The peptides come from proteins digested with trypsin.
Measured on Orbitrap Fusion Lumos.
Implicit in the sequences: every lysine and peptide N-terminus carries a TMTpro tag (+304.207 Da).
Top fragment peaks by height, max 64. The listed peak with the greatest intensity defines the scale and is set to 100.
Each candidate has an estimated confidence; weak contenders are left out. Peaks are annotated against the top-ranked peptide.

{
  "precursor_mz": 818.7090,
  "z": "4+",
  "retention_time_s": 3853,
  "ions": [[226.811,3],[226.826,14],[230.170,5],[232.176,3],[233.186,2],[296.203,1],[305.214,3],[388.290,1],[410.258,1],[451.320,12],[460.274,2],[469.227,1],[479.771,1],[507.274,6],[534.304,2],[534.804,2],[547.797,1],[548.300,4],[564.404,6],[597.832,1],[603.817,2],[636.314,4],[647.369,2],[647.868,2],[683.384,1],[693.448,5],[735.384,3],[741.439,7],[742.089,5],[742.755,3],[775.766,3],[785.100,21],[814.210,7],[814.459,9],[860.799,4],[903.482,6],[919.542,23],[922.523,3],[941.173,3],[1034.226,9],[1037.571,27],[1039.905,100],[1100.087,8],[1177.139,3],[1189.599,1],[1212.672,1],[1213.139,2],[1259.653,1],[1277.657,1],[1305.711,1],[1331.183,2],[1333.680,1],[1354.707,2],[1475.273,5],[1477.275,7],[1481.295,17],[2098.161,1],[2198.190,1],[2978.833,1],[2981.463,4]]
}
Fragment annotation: y(1) at 451.320, y(2) at 564.404, y(3) at 693.448, y(5) at 919.542, y(5)++ at 460.274, y(14)+++ at 741.439, y(16)++ at 1212.672, y(19)+++ at 922.523, b(2) at 507.274, b(3) at 636.314, b(4) at 735.384, b(8)++ at 603.817, b(15)+++ at 742.089, b(16)++ at 1177.139, b(16)+++ at 785.100, b(19)++ at 1354.707, b(19)+++ at 903.482, b(20)+++ at 941.173, b(8)-NH3 at 1189.599, prec-H2O++++ at 814.210, prec-NH3++++ at 814.459, int PEEI at 469.227, tag ion at 305.214
Candidates, best first:
1) SDEVLSDRVNASTLKEPEEIK, probability 0.99
Theoretical neutral mass: 3270.8129 Da
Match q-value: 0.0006
Order taken from the database: S1-D2, S6-D7, V9-K15, P17-E18